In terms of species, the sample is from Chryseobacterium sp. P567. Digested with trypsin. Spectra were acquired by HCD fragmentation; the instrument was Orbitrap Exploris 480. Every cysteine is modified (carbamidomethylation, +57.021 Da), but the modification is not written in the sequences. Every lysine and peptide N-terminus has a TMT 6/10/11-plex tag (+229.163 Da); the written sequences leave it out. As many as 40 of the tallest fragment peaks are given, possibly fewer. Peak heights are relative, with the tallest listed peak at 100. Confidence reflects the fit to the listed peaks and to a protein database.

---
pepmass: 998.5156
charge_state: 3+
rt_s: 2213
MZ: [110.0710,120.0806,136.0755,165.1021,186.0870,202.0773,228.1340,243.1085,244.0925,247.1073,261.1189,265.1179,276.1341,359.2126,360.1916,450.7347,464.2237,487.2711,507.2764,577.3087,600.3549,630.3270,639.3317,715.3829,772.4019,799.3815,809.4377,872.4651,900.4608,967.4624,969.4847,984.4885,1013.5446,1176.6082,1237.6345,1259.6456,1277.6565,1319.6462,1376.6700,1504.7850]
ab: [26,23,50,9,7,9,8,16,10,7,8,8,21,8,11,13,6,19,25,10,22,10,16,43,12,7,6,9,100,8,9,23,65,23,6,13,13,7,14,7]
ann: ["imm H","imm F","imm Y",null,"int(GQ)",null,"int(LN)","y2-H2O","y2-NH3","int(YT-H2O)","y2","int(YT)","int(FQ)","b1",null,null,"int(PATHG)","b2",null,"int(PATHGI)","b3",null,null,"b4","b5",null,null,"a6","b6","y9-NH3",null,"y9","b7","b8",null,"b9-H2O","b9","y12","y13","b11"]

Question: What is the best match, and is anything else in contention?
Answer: EQIDGQLYTLNLGPTHPATHGIFQN [high, 99%]

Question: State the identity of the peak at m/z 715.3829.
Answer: m/z 715.3829 is due to b4, that is, the first 4 residues (EQID), charge 1+.

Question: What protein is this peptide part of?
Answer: NADH-quinone oxidoreductase subunit D (nuoD, A0A0N0IUK6, Chryseobacterium indologenes), residues 17 to 41 (shared; other genes: 1).